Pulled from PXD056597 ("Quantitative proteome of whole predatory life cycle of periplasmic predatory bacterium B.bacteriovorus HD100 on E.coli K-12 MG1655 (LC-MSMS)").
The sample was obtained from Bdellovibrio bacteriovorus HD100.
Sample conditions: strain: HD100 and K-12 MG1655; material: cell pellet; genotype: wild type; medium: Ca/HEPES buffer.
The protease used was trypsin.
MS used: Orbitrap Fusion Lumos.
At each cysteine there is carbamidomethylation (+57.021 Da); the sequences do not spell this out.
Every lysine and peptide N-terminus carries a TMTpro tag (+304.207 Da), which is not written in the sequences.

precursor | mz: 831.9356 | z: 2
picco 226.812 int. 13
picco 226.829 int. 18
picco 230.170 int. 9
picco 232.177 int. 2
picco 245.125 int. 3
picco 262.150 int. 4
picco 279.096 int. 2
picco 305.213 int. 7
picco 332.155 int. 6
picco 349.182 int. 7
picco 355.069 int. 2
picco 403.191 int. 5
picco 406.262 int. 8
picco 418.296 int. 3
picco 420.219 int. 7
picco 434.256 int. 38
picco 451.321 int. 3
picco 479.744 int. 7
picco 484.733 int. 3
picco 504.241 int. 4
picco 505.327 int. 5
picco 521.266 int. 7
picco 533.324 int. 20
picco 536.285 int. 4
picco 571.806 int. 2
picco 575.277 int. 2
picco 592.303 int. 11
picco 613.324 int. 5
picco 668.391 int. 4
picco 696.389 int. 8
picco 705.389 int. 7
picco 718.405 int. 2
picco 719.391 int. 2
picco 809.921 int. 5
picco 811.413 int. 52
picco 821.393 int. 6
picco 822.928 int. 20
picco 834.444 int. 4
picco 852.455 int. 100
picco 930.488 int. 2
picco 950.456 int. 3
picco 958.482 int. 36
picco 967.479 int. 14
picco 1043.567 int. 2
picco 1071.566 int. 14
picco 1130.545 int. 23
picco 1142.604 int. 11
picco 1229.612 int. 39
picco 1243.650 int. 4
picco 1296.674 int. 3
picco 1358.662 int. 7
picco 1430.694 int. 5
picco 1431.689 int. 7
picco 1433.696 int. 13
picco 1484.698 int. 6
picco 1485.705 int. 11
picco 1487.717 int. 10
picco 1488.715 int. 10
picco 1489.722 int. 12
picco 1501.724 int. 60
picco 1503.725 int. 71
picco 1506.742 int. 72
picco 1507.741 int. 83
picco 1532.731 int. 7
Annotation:
245.125	y(2)-NH3
262.150	y(2)
279.096	int(YD)
305.213	whole tag
332.155	y(3)-NH3
349.182	y(3)
403.191	y(4)-NH3
406.262	a(1)
420.219	y(4)
434.256	b(1)
504.241	y(5)-NH3
505.327	a(2)
521.266	y(5)
533.324	b(2)
575.277	y(6)-NH3
592.303	y(6)
668.391	a(3)
696.389	b(3)
705.389	y(7)
811.413	b(4)
822.928	precursor-H2O 2+
834.444	y(8)-H2O
852.455	y(8)
930.488	a(5)
950.456	y(9)-NH3
958.482	b(5)
967.479	y(9)
1043.567	a(6)
1071.566	b(6)
1130.545	y(10)
1142.604	b(7)
1229.612	y(11)
1243.650	b(8)
1296.674	b(9)-H2O
Leading candidate: EVYDFLATASSR (confident, 99%)
Modifications: only the fixed ones | Elemental formula: C68[13C]7H116N16[15N]2O24 | Precursor mass error: -1.1 ppm | Matched intensity: 51% | Cleavages seen: 10 of 11 | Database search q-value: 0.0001 | From protein: Aconitate hydratase A (leuC, Q6MJJ3) | Observed mass: 1661.857 Da | Order not shown by the fragments: S11-R12